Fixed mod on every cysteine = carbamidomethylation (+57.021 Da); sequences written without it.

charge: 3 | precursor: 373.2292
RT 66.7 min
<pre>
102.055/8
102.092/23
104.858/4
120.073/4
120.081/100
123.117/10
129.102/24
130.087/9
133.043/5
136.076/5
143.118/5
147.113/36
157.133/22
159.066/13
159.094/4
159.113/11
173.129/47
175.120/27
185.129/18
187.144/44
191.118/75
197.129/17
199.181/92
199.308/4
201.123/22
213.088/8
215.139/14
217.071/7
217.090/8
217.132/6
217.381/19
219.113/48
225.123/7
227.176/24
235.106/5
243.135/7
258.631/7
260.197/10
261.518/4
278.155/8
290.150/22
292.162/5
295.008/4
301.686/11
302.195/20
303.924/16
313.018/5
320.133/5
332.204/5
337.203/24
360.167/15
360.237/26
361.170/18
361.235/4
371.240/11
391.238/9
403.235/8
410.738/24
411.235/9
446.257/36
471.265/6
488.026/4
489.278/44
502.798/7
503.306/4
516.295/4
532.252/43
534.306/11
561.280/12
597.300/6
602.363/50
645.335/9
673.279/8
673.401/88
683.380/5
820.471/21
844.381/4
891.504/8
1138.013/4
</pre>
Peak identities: {"102.055": "immonium E", "120.081": "immonium F", "157.133": "internal IA-28", "175.120": "y(1)", "185.129": "internal IA", "191.118": "internal AF-28", "199.181": "a(2)", "215.139": "internal LE-28", "219.113": "internal AF", "225.123": "internal LE-18", "227.176": "b(2)", "243.135": "internal LE", "290.150": "internal AFA", "301.686": "y(5)^2+", "337.203": "y(6)^2+", "360.237": "y(3)", "403.235": "internal IAFA", "410.738": "y(7)^2+", "446.257": "y(8)^2+", "471.265": "y(4)-18", "489.278": "y(4)", "502.798": "y(9)^2+", "602.363": "y(5)", "673.401": "y(6)", "820.471": "y(7)", "891.504": "y(8)"}
Sequence: IIAFALEGKR (confident, 99%)
Molecular formula: C52H88N14O13
Precursor mass error: +0.2 ppm

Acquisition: Organism of origin: Mus musculus. Experimental condition: genotype: wild type; health: healthy. For digestion, trypsin was used. Instrument: Q Exactive HF-X, HCD.